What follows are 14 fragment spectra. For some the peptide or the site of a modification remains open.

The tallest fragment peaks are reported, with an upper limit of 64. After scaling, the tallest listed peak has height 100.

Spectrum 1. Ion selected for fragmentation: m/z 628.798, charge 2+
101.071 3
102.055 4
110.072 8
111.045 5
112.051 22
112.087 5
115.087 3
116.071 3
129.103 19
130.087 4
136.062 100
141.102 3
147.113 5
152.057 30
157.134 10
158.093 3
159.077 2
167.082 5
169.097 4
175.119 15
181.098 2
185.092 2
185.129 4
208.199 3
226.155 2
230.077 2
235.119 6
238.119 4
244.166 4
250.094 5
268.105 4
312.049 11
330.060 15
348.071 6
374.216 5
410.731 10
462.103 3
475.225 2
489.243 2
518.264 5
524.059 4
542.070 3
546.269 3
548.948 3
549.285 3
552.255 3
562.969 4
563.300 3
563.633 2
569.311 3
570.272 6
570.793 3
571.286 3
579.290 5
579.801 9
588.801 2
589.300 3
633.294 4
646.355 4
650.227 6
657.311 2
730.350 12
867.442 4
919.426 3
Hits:
1. ALDNVKS[+79.9663]ASGSK, probability 35%
2. ALDNVKSAS[+79.9663]GSK, probability 30%
3. ALDNVKSASGS[+79.9663]K, probability 25%
The peaks do not settle the modification site.
Assigned peaks for the leading candidate:
129.103	y1-H2O
157.134	a2
579.801	precursor-H3PO4++
147.113	y1
518.264	y6-H3PO4
130.087	y1-NH3
185.129	b2
646.355	y7-H3PO4

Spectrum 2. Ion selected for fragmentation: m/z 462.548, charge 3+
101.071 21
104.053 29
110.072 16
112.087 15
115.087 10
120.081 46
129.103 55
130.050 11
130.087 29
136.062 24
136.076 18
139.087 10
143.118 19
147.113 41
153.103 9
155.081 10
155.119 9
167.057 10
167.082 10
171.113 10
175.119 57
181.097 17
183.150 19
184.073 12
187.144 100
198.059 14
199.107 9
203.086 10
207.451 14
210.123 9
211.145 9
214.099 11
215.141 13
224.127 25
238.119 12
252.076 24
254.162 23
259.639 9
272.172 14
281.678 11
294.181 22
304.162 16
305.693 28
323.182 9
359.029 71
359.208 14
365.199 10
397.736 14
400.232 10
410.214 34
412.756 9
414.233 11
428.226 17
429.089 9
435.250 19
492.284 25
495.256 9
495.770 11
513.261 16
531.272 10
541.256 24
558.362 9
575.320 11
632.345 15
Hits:
1. RPSSMPGT[+79.9663]PTFK, probability 98%
Assigned peaks:
129.103	y1-H2O
120.081	immonium F
147.113	y1
410.214	b4-H2O
104.053	immonium M
130.087	y1-NH3
492.284	y4
541.256	b5-H2O
254.162	b2
294.181	y2
428.226	b4
112.087	immonium R-NH3
632.345	y6-H3PO4
575.320	y5-H3PO4
400.232	a4
365.199	y7-H3PO4++
323.182	b3-H2O

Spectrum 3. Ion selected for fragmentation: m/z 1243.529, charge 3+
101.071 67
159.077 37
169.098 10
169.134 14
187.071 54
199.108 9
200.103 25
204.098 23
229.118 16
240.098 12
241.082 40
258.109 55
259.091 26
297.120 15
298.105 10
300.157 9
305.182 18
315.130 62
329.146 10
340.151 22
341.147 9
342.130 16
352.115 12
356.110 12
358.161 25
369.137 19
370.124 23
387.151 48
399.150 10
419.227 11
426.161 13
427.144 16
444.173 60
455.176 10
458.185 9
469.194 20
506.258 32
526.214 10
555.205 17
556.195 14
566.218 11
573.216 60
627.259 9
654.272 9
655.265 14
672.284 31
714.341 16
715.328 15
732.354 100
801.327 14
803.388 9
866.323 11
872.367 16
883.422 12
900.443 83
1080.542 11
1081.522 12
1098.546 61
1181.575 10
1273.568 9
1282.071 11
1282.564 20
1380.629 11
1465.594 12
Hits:
1. DAQEEVEAPVPEDSHNADETAGSAT[+79.9663]PTPAPESNGTK, probability 55%
2. DAQEEVEAPVPEDSHNADETAGS[+79.9663]ATPTPAPESNGTK, probability 15%
3. DAQEEVEAPVPEDSHNADET[+79.9663]AGSATPTPAPESNGTK, probability 10%
4. DAQEEVEAPVPEDS[+79.9663]HNADETAGSATPTPAPESNGTK, probability 5%
The peaks do not settle the modification site.
Assigned peaks for the leading candidate:
732.354	y7
900.443	y9
101.071	immonium Q
315.130	b3
1098.546	y11
444.173	b4
573.216	b5
258.109	int. QE
187.071	b2
387.151	int. QEE
241.082	int. EE-H2O
159.077	a2
506.258	y5
672.284	b6
259.091	int. EE
200.103	int. AQ
358.161	int. EEV
340.151	int. EEV-H2O
1282.564	y26-H3PO4++ isotope
305.182	y3
555.205	b5-H2O
342.130	int. PED
714.341	y7-H2O
427.144	b4-NH3
229.118	int. EV
872.367	b8
297.120	b3-H2O
715.328	y7-NH3
556.195	b5-NH3
801.327	b7
426.161	b4-H2O
240.098	int. QE-H2O
883.422	y9-NH3
1081.522	y11-NH3
1080.542	y11-H2O
419.227	y4
1282.071	y26-H3PO4++
566.218	int. PEDSH
329.146	int. AQE
1181.575	y12-H3PO4
169.098	int. AP
298.105	b3-NH3
654.272	b6-H2O
300.157	int. VEA
458.185	int. AQEE
803.388	y8
199.108	int. PT

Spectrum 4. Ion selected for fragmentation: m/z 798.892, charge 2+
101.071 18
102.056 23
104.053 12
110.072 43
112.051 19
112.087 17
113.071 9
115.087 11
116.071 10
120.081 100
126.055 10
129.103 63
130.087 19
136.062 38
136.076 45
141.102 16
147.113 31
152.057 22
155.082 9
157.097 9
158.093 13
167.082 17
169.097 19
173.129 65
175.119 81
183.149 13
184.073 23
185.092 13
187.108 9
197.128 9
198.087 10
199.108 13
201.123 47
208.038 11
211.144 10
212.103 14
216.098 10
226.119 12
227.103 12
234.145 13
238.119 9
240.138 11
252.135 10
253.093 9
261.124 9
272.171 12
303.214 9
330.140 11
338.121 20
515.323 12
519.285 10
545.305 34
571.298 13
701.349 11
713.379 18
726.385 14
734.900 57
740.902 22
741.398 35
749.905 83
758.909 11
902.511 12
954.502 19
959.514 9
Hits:
1. NS[+79.9663]SRLSVIDVVGDR, probability 50%
2. NSS[+79.9663]RLSVIDVVGDR, probability 30%
3. NSSRLS[+79.9663]VIDVVGDR, probability 5%
The peaks do not settle the modification site.
Assigned peaks for the leading candidate:
749.905	precursor-H3PO4++
175.119	y1
545.305	y5
184.073	b2-H3PO4
954.502	b9-H3PO4
112.087	immonium R-NH3
726.385	b7-H3PO4
158.093	y1-NH3
330.140	y3-NH3
959.514	y9

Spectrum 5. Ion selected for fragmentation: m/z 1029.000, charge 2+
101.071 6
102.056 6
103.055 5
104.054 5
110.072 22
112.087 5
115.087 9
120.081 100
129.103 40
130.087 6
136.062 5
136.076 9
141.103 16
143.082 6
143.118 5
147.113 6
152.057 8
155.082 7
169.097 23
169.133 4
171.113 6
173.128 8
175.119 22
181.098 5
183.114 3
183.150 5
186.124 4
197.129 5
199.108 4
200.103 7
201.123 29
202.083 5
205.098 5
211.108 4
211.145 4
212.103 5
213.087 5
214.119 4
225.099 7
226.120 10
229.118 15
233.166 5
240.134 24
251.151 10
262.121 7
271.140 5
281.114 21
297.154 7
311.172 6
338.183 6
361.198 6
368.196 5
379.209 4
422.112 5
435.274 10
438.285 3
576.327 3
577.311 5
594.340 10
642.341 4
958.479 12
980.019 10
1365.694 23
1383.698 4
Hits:
1. KSHLQPQLS[+79.9663]PSSHDFLR, probability 90%
Assigned peaks:
120.081	immonium F
1365.694	y12-H3PO4
110.072	immonium H
175.119	y1
958.479	y8
435.274	y3
980.019	precursor-H3PO4++
594.340	b5
101.071	immonium Q
338.183	int. SHL
112.087	immonium R-NH3
577.311	b5-NH3
379.209	int. HLQ
199.108	b2-NH3
576.327	b5-H2O

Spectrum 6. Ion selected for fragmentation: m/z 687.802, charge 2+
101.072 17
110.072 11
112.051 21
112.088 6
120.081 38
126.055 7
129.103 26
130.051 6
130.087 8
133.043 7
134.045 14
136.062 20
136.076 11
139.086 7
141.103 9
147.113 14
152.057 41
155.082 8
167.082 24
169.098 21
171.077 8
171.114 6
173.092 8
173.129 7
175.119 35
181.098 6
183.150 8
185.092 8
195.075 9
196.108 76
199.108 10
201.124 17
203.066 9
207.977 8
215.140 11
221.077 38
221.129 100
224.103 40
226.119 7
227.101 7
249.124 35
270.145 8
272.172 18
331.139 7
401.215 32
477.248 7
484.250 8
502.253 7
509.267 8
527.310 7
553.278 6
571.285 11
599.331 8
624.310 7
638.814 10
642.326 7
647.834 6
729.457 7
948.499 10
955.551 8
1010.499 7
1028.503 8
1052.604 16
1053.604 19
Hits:
1. TFASDLAST[+79.9663]PER, probability 65%
2. TFASDLAS[+79.9663]TPER, probability 25%
3. TFAS[+79.9663]DLASTPER, probability 5%
The peaks do not settle the modification site.
Assigned peaks for the leading candidate:
221.129	a2
120.081	immonium F
175.119	y1
249.124	b2
401.215	y3
571.285	y5-H3PO4
638.814	precursor-H3PO4++
1028.503	y10-H3PO4
484.250	y4-H3PO4
642.326	y6-H3PO4
112.088	immonium R-NH3

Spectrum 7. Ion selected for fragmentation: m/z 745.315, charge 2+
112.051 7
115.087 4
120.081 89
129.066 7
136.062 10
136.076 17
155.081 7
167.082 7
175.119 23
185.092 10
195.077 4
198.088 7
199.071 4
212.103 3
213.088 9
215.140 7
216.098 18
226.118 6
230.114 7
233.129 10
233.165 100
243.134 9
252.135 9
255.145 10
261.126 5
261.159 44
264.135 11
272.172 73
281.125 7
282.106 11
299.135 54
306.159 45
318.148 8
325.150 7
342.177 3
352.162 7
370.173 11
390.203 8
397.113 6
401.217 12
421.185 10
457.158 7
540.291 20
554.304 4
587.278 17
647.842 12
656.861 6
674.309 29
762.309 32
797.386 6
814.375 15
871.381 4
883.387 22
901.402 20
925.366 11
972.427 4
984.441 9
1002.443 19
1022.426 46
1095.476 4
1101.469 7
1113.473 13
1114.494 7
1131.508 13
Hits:
1. FLETSS[+79.9663]ASGEEPR, probability 90%
2. FLETS[+79.9663]SASGEEPR, probability 5%
The peaks do not settle the modification site.
Assigned peaks for the leading candidate:
233.165	a2
120.081	immonium F
272.172	y2
261.159	b2
674.309	y6
175.119	y1
901.402	y9-H3PO4
1002.443	y10-H3PO4
216.098	int. ASG
587.278	y5
814.375	y8-H3PO4
401.217	y3
255.145	y2-NH3
243.134	int. LE
390.203	b3
198.088	int. ASG-H2O
215.140	int. LE-CO

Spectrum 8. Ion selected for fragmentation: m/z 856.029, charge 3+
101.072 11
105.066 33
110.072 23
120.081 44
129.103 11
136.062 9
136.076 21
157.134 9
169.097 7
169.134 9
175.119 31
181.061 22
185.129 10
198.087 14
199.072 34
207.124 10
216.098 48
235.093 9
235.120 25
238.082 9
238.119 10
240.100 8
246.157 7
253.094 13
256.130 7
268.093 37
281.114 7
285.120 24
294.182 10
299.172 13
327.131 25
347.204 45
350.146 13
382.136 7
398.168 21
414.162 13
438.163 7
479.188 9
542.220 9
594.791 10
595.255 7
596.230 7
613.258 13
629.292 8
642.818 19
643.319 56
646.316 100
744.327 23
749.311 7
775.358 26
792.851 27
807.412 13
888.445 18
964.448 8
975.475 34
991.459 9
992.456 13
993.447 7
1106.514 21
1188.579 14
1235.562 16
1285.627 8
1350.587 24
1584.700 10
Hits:
1. SQS[+79.9663]EQAIASPHDEMSLEPSDTAR, probability 55%
2. SQSEQAIAS[+79.9663]PHDEMSLEPSDTAR, probability 40%
The peaks do not settle the modification site.
Assigned peaks for the leading candidate:
646.316	y6
216.098	b2
347.204	y3
199.072	b2-NH3
975.475	y9
175.119	y1
792.851	y14++
775.358	y7
235.120	int. PH
285.120	b3-H3PO4
1350.587	y12
110.072	immonium H
744.327	y13++
1106.514	y10
888.445	y8
1235.562	y11
198.087	b2-H2O
613.258	b6-H3PO4
414.162	b4-H3PO4
253.094	int. HD
350.146	int. PHD
101.072	immonium Q
185.129	int. AI
238.119	int. ASP-H2O
1584.700	y14
207.124	int. PH-CO
479.188	int. PHDE
157.134	int. AI-CO
542.220	b5-H3PO4
629.292	y6-NH3
256.130	int. ASP
382.136	int. HDE
246.157	y2

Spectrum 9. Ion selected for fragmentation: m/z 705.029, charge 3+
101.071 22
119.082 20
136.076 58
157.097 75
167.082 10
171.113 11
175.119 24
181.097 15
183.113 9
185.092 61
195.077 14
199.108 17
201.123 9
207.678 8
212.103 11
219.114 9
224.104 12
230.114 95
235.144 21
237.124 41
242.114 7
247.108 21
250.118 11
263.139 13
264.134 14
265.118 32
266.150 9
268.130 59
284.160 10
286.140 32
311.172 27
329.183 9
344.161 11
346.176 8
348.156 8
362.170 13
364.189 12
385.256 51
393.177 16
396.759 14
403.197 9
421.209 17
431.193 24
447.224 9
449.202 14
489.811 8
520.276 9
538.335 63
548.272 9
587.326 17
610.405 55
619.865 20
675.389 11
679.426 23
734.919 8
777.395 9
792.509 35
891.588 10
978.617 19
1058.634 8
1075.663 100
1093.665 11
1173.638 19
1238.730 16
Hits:
1. SPTYVTQYPSVLS[+79.9663]PKPLR, probability 99%
Assigned peaks:
1075.663	y10-H3PO4
230.114	int. TQ
157.097	a2
538.335	y10-H3PO4++
185.092	b2
268.130	b3-H2O
136.076	immonium Y
610.405	y5
385.256	y3
237.124	int. TY-CO
792.509	y7-H3PO4
265.118	int. TY
286.140	b3
311.172	int. VTQ-H2O
175.119	y1
431.193	b4-H2O
679.426	y6-H3PO4
101.071	immonium Q
247.108	int. TY-H2O
235.144	int. YV-CO
619.865	y11-H3PO4++
1173.638	y10
978.617	y9-H3PO4
199.108	int. PT
587.326	y10++
421.209	a4
1238.730	y11-H3PO4
393.177	int. TQY
181.097	int. PT-H2O
396.759	y7-H3PO4++
449.202	b4
362.170	int. PTY
263.139	int. YV
364.189	int. TYV
344.161	int. PTY-H2O
171.113	int. PT-CO
212.103	int. TQ-H2O
284.160	int. PSV
167.082	b2-H2O
447.224	int. YPSV
266.150	int. PSV-H2O
777.395	y6
520.276	a5
329.183	int. VTQ
548.272	b5
201.123	int. VT
183.113	int. VT-H2O
346.176	int. TYV-H2O
348.156	int. YPS
489.811	y9-H3PO4++

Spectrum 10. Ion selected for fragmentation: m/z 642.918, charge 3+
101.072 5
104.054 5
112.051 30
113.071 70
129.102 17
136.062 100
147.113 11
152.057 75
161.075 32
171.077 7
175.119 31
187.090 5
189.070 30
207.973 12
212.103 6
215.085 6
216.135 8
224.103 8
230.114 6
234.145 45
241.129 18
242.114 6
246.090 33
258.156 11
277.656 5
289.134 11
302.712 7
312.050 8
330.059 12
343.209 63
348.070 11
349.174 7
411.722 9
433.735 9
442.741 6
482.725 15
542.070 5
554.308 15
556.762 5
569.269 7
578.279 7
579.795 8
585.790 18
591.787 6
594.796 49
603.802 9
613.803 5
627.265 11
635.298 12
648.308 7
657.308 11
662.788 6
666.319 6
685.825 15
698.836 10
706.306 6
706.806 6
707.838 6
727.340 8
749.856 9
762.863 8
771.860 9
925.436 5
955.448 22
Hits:
1. GMGATSASSDGS[+79.9663]GRTT[+79.9663]PAR, probability 25%
2. GMGATSASSDGSGRT[+79.9663]T[+79.9663]PAR, probability 20%
3. GMGATSAS[+79.9663]SDGSGRTT[+79.9663]PAR, probability 10%
4. GMGATSASS[+79.9663]DGSGRTT[+79.9663]PAR, probability 10%
The peaks do not settle the modification site.
Assigned peaks for the leading candidate:
343.209	y3
246.090	b3
161.075	a2
175.119	y1
189.070	b2
482.725	y9-H3PO4++
627.265	y12-H3PO4++
662.788	y13-H3PO4++
706.806	y14-H3PO4++ isotope
706.306	y14-H3PO4++
230.114	int. GAT
212.103	int. GAT-H2O
104.054	immonium M

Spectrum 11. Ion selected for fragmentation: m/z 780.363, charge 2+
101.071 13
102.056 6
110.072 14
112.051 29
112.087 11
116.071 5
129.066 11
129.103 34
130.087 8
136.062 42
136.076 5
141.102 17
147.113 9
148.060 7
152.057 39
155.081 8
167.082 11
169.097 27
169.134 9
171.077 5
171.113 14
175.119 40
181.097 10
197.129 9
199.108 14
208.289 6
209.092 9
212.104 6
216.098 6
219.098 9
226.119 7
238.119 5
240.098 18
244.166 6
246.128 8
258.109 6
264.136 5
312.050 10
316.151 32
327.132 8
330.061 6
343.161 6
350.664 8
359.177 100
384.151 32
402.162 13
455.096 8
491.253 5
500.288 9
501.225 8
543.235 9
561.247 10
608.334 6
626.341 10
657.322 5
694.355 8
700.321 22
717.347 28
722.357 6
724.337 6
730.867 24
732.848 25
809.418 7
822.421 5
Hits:
1. [+42.0106]-SQSGVQVDPEC[+57.0215]RR, probability 99%
Assigned peaks:
175.119	y1
384.151	b4-H2O
717.347	y5
700.321	y5-NH3
240.098	b2-H2O
101.071	immonium Q
402.162	b4
112.087	immonium R-NH3
543.235	int. PEC[+57.0215]R
327.132	b3-H2O
343.161	int. QVD
258.109	b2
102.056	a1
491.253	y3

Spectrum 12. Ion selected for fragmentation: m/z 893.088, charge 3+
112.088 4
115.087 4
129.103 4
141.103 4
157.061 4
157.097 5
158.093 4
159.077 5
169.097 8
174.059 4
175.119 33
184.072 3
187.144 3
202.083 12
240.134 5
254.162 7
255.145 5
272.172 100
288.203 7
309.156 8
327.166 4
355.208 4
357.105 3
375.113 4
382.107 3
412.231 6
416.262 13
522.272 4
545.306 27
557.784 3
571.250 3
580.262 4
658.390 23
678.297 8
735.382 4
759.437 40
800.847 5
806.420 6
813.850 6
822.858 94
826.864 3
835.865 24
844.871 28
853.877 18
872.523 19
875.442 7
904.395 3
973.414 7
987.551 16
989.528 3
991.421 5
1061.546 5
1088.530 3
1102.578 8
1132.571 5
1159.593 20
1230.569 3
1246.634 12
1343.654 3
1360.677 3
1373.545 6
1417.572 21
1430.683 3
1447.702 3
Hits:
1. VGTS[+79.9663]PRPESPAASNSGDDLTIEQLR, probability 80%
2. VGT[+79.9663]SPRPESPAASNSGDDLTIEQLR, probability 20%
The peaks do not settle the modification site.
Assigned peaks for the leading candidate:
759.437	y6
175.119	y1
545.306	y4
658.390	y5
1159.593	y10
872.523	y7
987.551	y8
416.262	y3
202.083	int. SN
1246.634	y11
169.097	int. PA
678.297	b6
1102.578	y9
973.414	b9-H2O
288.203	y2
254.162	int. PR
806.420	b8-H3PO4
240.134	b3-H2O
157.097	b2
1132.571	b12-H3PO4
159.077	int. GT
991.421	b9
1061.546	b11-H3PO4
375.113	int. SGDD
327.166	b4-H3PO4
141.103	int. PA-CO
129.103	a2
158.093	y1-NH3
580.262	b11++
112.088	immonium R-NH3
571.250	b11-H2O++
1230.569	b12
1447.702	y13
1343.654	y12-NH3
1430.683	y13-NH3
1360.677	y12
184.072	int. SN-H2O
904.395	b8

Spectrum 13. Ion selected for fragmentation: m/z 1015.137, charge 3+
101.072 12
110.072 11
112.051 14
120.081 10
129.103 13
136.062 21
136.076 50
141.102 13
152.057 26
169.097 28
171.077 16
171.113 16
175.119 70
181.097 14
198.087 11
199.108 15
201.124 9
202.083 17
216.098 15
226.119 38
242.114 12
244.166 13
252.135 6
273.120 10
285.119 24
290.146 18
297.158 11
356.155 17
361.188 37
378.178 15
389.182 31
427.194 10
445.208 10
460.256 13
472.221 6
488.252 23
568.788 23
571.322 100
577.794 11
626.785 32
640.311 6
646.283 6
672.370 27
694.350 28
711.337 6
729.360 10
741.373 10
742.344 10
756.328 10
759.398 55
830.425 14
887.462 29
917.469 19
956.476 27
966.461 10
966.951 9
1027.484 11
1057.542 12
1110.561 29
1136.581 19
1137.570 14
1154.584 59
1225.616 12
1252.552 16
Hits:
1. NSTAANSIASQPAGYVSTAPTS[+79.9663]GASTPALDR, probability 85%
2. NSTAANSIASQPAGYVSTAPT[+79.9663]SGASTPALDR, probability 10%
The peaks do not settle the modification site.
Assigned peaks for the leading candidate:
571.322	y5
175.119	y1
1154.584	y12-H3PO4
759.398	y7
136.076	immonium Y
226.119	int. QP
626.785	y12++
389.182	int. PAGY
887.462	y9
169.097	int. PA
672.370	y6
956.476	y10-H3PO4
285.119	b3-H2O
488.252	int. PAGYV
290.146	y2
202.083	b2
356.155	b4-H2O
1252.552	y12
171.113	int. PT-CO
199.108	int. PT
216.098	int. SQ
830.425	y8
181.097	int. PT-H2O
141.102	int. PA-CO
1225.616	y13-H3PO4
1057.542	y11-H3PO4
101.072	immonium Q
1027.484	b11-H2O
577.794	y12-H3PO4++
297.158	int. QPA
198.087	int. SQ-H2O
273.120	y2-NH3
445.208	b5
427.194	b5-H2O
756.328	y15++
742.344	b8-NH3
201.124	int. SI
646.283	b7

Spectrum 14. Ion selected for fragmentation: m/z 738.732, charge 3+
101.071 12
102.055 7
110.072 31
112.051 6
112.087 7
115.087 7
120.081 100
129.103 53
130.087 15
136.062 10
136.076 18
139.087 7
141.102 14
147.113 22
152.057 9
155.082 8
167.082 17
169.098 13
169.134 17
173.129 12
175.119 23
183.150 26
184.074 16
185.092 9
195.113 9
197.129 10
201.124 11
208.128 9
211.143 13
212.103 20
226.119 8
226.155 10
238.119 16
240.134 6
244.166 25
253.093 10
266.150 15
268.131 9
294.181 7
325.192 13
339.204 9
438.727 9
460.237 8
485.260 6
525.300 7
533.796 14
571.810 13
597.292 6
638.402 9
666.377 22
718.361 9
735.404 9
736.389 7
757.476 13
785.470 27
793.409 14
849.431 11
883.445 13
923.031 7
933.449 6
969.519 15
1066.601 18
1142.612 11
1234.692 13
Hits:
1. RVS[+79.9663]LSLFPPAPSGRPVQTPK, probability 75%
2. RVSLS[+79.9663]LFPPAPSGRPVQTPK, probability 15%
The peaks do not settle the modification site.
Assigned peaks for the leading candidate:
120.081	b2-NH3++
129.103	y1-H2O
785.470	b7-H3PO4
244.166	y2
666.377	y13++
147.113	y1
1066.601	y10
266.150	int. PPA
130.087	y1-NH3
883.445	b7
1234.692	y12
101.071	immonium Q
226.155	y2-H2O
638.402	b6-H3PO4
718.361	b6-H2O
112.087	immonium R-NH3

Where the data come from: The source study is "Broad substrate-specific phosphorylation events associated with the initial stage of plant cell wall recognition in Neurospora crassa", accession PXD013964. Sample species: Neurospora crassa. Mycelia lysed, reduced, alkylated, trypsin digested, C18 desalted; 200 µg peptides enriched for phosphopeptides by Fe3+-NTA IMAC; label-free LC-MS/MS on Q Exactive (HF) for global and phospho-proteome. The protease used was trypsin.